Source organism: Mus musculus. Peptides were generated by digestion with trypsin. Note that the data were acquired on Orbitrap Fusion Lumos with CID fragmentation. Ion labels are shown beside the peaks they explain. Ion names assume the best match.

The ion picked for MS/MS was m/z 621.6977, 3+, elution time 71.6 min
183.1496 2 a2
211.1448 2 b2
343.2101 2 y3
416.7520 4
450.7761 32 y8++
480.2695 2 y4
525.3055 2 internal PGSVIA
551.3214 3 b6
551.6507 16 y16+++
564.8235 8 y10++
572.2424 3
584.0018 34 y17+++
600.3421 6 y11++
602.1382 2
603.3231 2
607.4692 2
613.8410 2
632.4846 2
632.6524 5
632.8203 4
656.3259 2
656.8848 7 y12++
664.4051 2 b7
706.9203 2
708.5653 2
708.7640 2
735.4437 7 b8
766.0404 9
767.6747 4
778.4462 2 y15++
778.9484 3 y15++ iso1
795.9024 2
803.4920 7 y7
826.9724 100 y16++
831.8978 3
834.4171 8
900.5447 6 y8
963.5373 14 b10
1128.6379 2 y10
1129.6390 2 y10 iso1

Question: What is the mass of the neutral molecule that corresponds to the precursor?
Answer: M = (m/z − 1.00728) × 3 = 1862.071 Da.

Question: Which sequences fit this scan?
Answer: LPPGSVIAPMPPIIHAPR, secure, 99%